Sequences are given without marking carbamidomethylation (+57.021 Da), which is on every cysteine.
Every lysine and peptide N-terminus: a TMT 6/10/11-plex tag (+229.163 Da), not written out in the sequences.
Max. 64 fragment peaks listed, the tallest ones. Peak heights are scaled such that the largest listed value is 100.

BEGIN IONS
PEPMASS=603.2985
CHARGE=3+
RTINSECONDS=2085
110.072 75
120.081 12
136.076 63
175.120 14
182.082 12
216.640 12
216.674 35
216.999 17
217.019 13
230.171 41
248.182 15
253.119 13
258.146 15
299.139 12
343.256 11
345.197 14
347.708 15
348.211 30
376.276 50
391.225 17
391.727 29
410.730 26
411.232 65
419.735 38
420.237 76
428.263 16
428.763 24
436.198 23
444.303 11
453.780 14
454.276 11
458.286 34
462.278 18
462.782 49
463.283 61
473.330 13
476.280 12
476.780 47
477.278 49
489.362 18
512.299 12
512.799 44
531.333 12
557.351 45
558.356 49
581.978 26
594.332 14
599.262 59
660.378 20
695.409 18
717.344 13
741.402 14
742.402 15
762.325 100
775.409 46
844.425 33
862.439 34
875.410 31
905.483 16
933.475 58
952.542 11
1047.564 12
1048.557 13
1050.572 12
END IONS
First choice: LTSEDSAIYYCTR
Match confidence: 99%
PTMs: only the fixed ones; Monoisotopic mass: 1806.8661 Da; Matched intensity: 31%; Backbone bonds with an ion: 11 of 12; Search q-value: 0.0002; Organism: Rattus norvegicus; Measured neutral mass: 1806.874 Da
Ion assignments: {"175.120": "y1", "436.198": "y3", "599.262": "y4", "762.325": "y5", "875.410": "y6", "343.256": "b1", "444.303": "b2", "531.333": "b3", "660.378": "b4", "775.409": "b5", "862.439": "b6", "933.475": "b7", "844.425": "b6-H2O", "905.483": "a7", "136.076": "immonium Y", "230.171": "intact tag"}

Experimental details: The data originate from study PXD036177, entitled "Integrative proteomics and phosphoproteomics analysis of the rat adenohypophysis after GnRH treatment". The sample was sourced from Rattus norvegicus. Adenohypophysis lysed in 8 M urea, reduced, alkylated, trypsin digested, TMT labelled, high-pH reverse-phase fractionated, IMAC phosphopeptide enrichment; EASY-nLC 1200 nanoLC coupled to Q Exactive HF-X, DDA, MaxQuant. Recorded for this sample: material: adenohypophysis; multiplexed conditions: negative control and GnRH (gonadorelin) treated. Digestion of the proteins employed trypsin. Method used for fragmentation: HCD.